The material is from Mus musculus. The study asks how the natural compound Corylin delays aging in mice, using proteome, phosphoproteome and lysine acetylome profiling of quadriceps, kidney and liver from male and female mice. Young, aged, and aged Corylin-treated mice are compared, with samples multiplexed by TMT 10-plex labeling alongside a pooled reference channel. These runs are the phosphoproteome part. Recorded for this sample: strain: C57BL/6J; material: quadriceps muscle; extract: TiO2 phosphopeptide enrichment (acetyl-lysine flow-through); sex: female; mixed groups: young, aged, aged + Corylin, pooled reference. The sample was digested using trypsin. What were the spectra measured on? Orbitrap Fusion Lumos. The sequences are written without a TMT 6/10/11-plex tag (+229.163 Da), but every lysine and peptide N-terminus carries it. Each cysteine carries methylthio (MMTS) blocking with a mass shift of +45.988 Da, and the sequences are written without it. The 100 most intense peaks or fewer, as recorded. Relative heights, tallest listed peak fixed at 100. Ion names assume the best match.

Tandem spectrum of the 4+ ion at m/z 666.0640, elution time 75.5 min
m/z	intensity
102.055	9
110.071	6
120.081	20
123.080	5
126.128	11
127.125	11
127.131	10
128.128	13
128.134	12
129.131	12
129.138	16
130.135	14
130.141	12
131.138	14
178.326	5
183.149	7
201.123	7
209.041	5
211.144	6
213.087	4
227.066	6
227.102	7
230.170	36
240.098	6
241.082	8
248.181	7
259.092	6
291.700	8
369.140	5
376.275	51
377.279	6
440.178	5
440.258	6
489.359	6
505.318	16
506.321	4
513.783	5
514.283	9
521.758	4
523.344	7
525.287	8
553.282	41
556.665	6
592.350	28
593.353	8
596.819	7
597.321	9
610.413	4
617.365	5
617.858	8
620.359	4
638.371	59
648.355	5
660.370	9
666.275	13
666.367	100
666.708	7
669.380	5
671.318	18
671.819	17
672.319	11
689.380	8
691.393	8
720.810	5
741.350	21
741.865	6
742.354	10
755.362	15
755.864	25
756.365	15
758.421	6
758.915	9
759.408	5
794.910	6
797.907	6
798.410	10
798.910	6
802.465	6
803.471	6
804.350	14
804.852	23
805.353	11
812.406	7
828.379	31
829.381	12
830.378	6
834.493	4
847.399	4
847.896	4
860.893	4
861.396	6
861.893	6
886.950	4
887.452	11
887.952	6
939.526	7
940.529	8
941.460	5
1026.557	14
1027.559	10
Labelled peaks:
  376.275 y1+ +K
  505.318 y2+ +E
  592.350 y3+ +S
  741.350 y4+ +C
  828.379 y5+ +S
  941.460 y6+ +I
  689.380 b5+
  802.465 b6+ +L
  939.526 b7+ +H
  1026.557 b8+ +S
  513.783 b8++
  804.350 b13++
  860.893 b14++ +I
  596.819 b10-H3PO4++
  671.318 b11-H3PO4++
  755.362 b13-H3PO4++
  102.055 Imm-E
  110.071 Imm-H
  120.081 Imm-F
  230.170 intact tag
  126.128 reporter
  127.125 reporter
  127.131 reporter
  128.128 reporter
  128.134 reporter
  129.131 reporter
  129.138 reporter
  130.135 reporter
  130.141 reporter
  131.138 reporter
  377.279 y1+ iso1
  506.321 y2+ iso1
  593.353 y3+ iso1
  597.321 b10-H3PO4++ iso1
  671.819 b11-H3PO4++ iso1
  672.319 b11-H3PO4++ iso2
  742.354 y4+ iso1
  755.864 b13-H3PO4++ iso1
  756.365 b13-H3PO4++ iso2
  803.471 b6+ iso1
  804.852 b13++ iso1
  805.353 b13++ iso2
  829.381 y5+ iso1
  830.378 y5+ iso2
  861.396 b14++ iso1
  861.893 b14++ iso2
  940.529 b7+ iso1
  1027.559 b8+ iso1
Possible sequences: {"GSPAFLHSPS[Phospho]CPAIISCSEK": 0.90, "GSPAFLHS[Phospho]PSCPAIISCSEK": 0.05}
The doubt is over which residue is modified.
Precursor error: -0.3 ppm; Explained intensity: 56%; Cleavages seen: 11 of 19; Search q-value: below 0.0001; Source protein: Myosin light chain kinase 2, skeletal/cardiac muscle (Mylk2, Q8VCR8); Organism: Mus musculus; Neutral mass: 2660.227 Da